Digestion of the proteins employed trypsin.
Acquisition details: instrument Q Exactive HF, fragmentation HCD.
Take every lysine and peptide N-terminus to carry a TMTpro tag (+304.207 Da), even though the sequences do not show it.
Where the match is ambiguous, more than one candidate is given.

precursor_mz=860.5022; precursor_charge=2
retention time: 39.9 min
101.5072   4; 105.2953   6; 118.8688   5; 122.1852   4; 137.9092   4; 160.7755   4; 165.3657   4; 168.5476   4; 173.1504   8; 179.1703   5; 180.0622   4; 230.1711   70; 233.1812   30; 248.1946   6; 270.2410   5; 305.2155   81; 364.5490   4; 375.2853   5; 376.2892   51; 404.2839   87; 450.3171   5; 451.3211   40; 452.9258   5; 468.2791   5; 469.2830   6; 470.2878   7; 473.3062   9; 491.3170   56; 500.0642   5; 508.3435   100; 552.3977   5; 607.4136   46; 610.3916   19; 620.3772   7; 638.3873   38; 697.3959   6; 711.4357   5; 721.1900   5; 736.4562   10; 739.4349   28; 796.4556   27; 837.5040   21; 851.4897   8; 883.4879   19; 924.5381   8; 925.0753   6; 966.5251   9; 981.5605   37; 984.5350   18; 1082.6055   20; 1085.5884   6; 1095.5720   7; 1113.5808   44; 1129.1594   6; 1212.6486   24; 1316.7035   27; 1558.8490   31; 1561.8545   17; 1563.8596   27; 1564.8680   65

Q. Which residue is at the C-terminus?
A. Lysine, i.e. K.

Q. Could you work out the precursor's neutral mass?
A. A neutral mass of 1718.990 Da follows from (m/z − 1.00728) × 2.

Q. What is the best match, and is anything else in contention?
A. {"VSFTGSTEVGK": "firm"}

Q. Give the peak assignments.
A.
y2	508.3435
b1	404.2839
whole tag	305.2155
b2	491.3170
a1	376.2892
y3	607.4136
b8	1113.5808
y1	451.3211
b3	638.3873
y7	981.5605
b4	739.4349
y10	1316.7035
b5	796.4556
b9	1212.6486
y5	837.5040
y8	1082.6055
b6	883.4879
a3	610.3916
b7	984.5350
y4	736.4562
b7-H2O	966.5251
b2-H2O	473.3062
y6	924.5381
p-H2O++	851.4897
b8-H2O	1095.5720
b3-H2O	620.3772
a8	1085.5884
a4	711.4357

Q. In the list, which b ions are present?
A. b1, b2, b3, b4, b5, b6, b7, b8 and b9.

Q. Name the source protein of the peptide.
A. Aldehyde dehydrogenase, cytosolic 1 (Aldh1a7, O35945), residues 242 to 252.